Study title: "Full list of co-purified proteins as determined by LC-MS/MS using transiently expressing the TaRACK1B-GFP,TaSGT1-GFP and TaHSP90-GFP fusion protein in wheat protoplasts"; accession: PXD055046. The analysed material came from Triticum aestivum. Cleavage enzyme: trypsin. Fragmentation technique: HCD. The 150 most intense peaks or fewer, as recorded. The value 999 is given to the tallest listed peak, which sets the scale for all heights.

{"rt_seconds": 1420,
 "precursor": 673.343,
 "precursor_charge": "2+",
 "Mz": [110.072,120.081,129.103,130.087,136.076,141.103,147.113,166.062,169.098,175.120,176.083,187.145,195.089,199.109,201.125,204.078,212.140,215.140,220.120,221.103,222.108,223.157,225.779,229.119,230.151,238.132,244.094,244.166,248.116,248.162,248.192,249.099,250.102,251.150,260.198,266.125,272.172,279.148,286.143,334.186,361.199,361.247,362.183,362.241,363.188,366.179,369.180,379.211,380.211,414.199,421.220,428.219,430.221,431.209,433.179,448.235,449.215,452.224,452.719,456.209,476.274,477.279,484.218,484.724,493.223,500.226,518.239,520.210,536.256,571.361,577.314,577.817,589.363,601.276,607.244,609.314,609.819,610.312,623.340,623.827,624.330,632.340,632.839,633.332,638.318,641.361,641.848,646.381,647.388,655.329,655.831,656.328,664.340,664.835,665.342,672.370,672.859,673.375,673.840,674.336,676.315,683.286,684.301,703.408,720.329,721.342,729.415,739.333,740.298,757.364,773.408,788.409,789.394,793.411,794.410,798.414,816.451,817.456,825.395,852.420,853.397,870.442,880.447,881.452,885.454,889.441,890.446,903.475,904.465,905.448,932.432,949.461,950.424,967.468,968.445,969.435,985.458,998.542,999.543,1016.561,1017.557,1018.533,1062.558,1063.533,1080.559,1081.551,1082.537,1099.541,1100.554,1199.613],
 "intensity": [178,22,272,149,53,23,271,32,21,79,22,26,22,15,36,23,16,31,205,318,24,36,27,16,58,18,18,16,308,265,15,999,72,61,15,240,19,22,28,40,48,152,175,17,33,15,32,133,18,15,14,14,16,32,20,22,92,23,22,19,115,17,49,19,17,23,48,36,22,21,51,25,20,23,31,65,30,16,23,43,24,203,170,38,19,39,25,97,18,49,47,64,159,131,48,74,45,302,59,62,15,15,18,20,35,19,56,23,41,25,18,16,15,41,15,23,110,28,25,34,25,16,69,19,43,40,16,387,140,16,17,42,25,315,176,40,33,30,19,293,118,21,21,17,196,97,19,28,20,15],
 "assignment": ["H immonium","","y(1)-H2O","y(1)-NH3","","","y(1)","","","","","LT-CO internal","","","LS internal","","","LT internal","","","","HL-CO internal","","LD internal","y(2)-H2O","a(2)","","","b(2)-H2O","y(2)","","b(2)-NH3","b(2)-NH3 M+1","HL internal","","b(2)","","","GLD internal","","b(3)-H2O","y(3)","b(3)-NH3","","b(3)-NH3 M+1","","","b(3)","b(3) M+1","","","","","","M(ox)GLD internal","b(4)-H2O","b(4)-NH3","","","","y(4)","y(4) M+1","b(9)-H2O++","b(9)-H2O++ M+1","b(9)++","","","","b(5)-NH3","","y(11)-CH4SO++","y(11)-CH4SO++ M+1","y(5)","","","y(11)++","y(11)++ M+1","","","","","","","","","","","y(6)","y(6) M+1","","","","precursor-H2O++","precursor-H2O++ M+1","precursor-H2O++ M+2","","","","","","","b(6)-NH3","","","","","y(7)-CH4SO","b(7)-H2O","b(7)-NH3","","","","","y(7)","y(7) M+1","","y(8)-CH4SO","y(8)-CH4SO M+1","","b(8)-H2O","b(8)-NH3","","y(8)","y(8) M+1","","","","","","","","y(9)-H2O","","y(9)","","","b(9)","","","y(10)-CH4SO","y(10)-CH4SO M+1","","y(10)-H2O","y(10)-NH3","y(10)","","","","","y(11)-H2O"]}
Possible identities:
1) QHLSSM(ox)GLDLTK	secure, 99%
Mods: oxidation on M6; Theoretical neutral mass: 1344.6708 Da; Bond coverage: 11 of 11